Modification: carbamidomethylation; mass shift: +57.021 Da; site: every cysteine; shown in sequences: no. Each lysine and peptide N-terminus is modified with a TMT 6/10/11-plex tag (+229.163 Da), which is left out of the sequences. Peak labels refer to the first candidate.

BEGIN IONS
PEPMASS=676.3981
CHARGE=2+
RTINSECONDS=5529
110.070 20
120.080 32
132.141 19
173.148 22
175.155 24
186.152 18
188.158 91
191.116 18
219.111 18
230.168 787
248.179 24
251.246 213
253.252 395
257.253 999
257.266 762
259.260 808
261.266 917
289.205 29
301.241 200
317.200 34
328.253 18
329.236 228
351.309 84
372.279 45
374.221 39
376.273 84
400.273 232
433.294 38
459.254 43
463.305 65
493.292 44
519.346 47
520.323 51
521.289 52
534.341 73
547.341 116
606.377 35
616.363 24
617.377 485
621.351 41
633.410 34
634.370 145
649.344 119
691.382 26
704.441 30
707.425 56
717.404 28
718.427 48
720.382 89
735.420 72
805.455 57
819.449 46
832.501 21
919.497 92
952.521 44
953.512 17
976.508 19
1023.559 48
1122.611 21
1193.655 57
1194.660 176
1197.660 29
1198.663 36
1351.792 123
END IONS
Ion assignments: cleaved tag at 230.168, y4+ at 617.377, b2+ at 400.273, b1+ at 329.236, a1+ at 301.241, b4+ at 634.370, precursor+ at 1351.792, b3+ at 547.341, y1+ at 376.273, b5+ at 735.420, y2+ at 463.305, y6+ at 805.455, a5+ at 707.425, y3+ at 520.323, y8+ at 1023.559, y5+ at 718.427, a3+ at 519.346, a2+ at 372.279, y7+ at 952.521, a4+ at 606.377, F immonium at 120.080, b5-H2O+ at 717.404, b4-H2O+ at 616.363
Shortlist: {"VAFSTPGSK": "99%"}
Elemental formula: C56[13C]8H104N12[15N]2O17
Mass error: -7.1 ppm
Intensity explained: 35%
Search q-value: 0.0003
Neutral mass: 1350.782 Da
Stretches of unproven order: none

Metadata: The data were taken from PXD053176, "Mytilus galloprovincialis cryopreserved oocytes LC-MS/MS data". The sample is from Mytilus galloprovincialis. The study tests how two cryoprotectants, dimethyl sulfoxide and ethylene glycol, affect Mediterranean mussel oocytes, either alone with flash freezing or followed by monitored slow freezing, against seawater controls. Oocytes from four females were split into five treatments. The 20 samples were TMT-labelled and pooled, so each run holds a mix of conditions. Conditions of this sample: material: oocytes; multiplexed conditions: seawater control, DMSO 1.5 M, ethylene glycol 1.5 M, each cryoprotectant with flash freezing or monitored slow freezing; fraction: 7. For digestion, trypsin was used. These spectra were measured on LTQ Orbitrap Elite.